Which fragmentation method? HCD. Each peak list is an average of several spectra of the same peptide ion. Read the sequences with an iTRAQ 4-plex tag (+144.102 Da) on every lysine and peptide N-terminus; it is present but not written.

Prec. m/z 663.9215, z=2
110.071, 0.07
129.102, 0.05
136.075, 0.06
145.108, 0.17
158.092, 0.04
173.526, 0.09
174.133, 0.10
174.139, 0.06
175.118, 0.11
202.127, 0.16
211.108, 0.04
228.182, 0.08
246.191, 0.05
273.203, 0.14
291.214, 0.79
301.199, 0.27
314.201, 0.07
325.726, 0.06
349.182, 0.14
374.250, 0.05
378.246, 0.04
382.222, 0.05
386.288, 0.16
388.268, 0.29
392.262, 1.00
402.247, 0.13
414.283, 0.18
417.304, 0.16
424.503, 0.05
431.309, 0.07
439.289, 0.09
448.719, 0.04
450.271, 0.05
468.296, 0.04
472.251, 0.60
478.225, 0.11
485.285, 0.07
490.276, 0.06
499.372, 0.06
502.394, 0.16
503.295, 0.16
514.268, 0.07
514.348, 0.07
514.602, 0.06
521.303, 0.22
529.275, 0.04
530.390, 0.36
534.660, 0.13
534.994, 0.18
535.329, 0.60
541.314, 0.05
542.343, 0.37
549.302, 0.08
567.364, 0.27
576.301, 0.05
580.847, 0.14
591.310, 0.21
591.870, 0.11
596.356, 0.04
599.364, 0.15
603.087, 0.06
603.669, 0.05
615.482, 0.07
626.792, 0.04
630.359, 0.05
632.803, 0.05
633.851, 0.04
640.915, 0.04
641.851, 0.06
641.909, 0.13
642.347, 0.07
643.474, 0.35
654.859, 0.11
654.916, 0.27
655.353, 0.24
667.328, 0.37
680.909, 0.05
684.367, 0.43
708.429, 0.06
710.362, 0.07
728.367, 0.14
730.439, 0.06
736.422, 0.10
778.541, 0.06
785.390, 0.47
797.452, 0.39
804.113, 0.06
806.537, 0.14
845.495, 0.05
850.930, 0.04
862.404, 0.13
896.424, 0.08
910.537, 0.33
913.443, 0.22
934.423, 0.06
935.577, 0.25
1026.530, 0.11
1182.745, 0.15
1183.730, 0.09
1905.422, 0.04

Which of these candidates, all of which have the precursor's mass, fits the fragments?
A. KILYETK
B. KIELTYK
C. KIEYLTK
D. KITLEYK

A: KILYETK.

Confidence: 0.99
Ions assigned:
* 136.075 = imm. Y
* 145.108 = whole tag
* 273.203 = y1-H2O
* 291.214 = y1
* 374.250 = y2-H2O
* 392.262 = y2
* 417.304 = b1
* 468.296 = b5 2+
* 502.394 = a2
* 503.295 = y3-H2O
* 521.303 = y3
* 530.390 = b2
* 615.482 = a3
* 643.474 = b3
* 654.916 = p-H2O 2+
* 684.367 = y4
* 778.541 = a4
* 797.452 = y5
* 806.537 = b4
* 910.537 = y6
* 935.577 = b5